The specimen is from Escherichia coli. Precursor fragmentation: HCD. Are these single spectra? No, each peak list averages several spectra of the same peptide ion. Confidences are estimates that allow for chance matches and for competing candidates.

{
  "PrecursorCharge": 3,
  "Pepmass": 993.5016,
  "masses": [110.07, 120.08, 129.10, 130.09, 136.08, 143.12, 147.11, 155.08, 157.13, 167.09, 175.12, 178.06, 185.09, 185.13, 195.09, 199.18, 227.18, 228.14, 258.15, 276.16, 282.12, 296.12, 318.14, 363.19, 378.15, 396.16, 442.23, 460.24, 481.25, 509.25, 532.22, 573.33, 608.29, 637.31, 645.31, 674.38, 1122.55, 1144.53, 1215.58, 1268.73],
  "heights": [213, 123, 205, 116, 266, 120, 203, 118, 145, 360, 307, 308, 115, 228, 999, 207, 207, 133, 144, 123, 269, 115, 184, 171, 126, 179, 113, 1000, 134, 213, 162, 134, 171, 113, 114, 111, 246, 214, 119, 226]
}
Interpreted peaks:
- y1+ +K, 147.11
- y2+ +E, 276.16
- y3+ +S, 363.19
- y4+ +P, 460.24
- y5+ +L, 573.33
- y6+ +T, 674.38
- y10+, 1122.55
- b2+ +GH, 195.09
- b3+ +S, 282.12
- b4+ +N, 396.16
- b5+ +I, 509.25
- b6+ +Q, 637.31
- b12+, 1215.58
- b12++, 608.29
- y1-H2O+, 129.10
- y1-NH3+, 130.09
- y2-H2O+, 258.15
- y4-H2O+, 442.23
- b4-H2O+, 378.15
- a2+, 167.09
- a5+, 481.25
- int PG, 155.08
- int PS, 185.09
- int LL-CO, 199.18
- int LL, 227.18
- int NI, 228.14
- int PGY, 318.14
- imm(H), 110.07
- imm(Y), 136.08
Leading candidate: GHSNIQGLTDLGLLSQSLPGYMTLPSEK plus a sodium ion in place of a proton (+21.982 Da), site not determined - strong, 90%
Protein: Formate dehydrogenase-O major subunit (fdoG, P32176); Position in protein: 447-474